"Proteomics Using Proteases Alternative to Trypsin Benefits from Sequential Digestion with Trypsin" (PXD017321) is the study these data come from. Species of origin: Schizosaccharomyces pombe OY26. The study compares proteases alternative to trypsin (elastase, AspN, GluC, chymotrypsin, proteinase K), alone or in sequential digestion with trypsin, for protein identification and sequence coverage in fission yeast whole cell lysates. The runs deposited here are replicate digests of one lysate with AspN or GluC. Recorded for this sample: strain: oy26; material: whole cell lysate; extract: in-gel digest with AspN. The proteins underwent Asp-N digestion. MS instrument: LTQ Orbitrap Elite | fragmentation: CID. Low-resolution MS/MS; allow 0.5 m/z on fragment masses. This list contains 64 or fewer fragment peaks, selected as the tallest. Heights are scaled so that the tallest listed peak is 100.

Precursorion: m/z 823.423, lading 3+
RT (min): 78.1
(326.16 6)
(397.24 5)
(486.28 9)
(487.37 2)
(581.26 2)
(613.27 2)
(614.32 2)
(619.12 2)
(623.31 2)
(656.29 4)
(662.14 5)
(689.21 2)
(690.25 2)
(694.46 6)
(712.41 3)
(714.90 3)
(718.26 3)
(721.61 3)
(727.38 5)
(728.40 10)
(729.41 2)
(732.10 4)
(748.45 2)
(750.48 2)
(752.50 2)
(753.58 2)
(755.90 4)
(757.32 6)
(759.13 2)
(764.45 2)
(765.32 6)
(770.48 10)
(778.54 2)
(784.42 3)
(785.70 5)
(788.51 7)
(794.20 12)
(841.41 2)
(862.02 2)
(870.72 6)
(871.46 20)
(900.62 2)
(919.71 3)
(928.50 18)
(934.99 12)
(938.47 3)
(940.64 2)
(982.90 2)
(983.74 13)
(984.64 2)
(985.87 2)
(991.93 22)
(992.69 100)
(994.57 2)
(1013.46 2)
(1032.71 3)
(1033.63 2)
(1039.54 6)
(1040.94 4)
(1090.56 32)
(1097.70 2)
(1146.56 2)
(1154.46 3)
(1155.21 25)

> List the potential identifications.
DPKEEEPITKPYTVINQPVEAA
Estimated confidence: confident

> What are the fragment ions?
y_5 (486.28), y_5 isotope (487.37), y_6 (614.32), y_7 or b_6 (728.40), b_20+++ (770.48), b_21+++ (794.20), y_8 (841.41), b_8 (938.47), b_17++ (991.93), b_9 (1039.54), b_19++ (1090.56)

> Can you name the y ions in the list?
y5, y6 and y8.

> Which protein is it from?
Small ribosomal subunit protein uS3 (rps3, O60128), residues 211 to 232.